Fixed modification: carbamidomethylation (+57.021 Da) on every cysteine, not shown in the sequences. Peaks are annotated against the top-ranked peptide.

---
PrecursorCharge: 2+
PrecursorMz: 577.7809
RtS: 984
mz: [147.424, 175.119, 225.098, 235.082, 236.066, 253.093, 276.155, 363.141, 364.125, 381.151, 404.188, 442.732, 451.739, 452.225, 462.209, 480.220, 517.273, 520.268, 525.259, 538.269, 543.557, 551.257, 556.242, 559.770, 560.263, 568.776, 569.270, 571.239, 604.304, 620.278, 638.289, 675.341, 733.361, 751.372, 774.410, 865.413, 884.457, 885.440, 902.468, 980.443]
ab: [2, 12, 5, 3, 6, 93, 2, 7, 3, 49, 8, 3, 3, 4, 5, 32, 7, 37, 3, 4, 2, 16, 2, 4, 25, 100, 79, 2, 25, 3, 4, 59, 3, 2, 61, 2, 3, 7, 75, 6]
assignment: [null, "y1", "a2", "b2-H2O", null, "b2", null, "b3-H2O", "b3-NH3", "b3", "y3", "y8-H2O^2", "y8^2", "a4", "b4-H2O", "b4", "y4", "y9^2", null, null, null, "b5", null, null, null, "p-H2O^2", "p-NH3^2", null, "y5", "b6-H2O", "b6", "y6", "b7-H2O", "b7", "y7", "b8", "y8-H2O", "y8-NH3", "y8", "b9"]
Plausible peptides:
1. DHQVASLNDR (very strong, 99%)
Modified residues: none; Calculated mass: 1153.5476 Da; Share of listed intensity explained: 93%; Bonds covered: 9 of 9; Precursor neutral mass: 1153.547 Da; Order taken from the database: none

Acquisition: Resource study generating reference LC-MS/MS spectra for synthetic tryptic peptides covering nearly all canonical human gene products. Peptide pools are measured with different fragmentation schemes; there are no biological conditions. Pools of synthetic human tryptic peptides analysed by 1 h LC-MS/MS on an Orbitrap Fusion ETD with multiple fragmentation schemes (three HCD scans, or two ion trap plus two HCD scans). Conditions of this sample: run type: standard. Method used for fragmentation: HCD. These are synthetic peptides, not a digest.